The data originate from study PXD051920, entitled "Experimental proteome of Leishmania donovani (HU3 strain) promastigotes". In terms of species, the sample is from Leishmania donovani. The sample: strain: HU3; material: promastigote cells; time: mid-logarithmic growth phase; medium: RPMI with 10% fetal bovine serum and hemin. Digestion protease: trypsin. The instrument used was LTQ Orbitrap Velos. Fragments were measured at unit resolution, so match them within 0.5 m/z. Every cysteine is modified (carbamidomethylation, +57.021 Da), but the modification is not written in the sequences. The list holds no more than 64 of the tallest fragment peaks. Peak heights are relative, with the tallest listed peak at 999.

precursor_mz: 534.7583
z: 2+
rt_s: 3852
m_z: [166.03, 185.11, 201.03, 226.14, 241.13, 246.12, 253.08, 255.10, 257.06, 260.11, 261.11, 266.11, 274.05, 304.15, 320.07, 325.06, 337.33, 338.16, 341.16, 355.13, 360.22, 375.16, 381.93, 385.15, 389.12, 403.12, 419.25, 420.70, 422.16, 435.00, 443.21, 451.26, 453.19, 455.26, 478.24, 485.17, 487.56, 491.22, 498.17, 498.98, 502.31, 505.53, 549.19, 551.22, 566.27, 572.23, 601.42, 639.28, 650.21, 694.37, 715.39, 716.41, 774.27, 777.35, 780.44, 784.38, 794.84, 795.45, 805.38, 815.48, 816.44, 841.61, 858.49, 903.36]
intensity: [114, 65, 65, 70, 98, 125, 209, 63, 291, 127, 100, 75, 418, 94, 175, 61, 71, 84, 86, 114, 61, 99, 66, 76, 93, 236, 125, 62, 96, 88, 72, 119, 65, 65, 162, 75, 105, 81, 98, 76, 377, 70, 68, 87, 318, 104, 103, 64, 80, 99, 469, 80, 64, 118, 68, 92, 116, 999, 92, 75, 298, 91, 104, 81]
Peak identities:
mz,ion
795.45,y7
274.05,b2
566.27,y5
816.44,b7
253.08,y2
478.24,y8^2+
246.12,a2
777.35,y7-H2O
166.03,y1
375.16,b3
694.37,y6
903.36,b8
485.17,b4-H2O
Candidates: {"LCTKPSESF": "confident, 99%"}
Molecular formula: C46H73N11O16S | Matched intensity: 36% | Bonds covered: 6 of 8 | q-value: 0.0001 | Residues the ladder does not order: P5-E7